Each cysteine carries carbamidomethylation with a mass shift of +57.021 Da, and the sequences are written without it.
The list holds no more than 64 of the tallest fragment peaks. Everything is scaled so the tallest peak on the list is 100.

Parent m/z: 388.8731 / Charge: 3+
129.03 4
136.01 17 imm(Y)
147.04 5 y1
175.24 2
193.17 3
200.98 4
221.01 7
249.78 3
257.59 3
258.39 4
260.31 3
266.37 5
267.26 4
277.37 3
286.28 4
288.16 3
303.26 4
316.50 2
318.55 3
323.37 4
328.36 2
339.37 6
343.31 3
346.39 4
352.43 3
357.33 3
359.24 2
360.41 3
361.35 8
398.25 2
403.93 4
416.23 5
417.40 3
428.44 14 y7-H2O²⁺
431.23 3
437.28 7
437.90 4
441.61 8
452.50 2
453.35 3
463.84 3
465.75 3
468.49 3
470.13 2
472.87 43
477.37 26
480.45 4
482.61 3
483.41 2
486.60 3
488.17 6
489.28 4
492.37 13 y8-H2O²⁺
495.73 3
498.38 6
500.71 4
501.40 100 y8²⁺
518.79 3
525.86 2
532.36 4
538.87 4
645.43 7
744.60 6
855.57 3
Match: YQQVLAEWK
Est. probability: 0.40
Lower-ranked matches: YLSVGFHWR 0.05
Neutral mass: 1163.597 Da

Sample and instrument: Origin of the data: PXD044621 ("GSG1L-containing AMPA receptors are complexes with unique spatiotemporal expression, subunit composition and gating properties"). The sample under study is from Rattus norvegicus. The study characterises AMPA receptor complexes containing the auxiliary subunit GSG1L in rat brain. GSG1L-containing complexes were affinity purified from solubilized brain membranes of wild-type rats with three anti-GSG1L antibodies, with GSG1L knockout brain as negative control, and co-purified proteins were quantified by LC-MS/MS. The peptides come from proteins digested with trypsin. Data were collected on LTQ Orbitrap Elite. Low-resolution MS/MS; allow 0.5 m/z on fragment masses.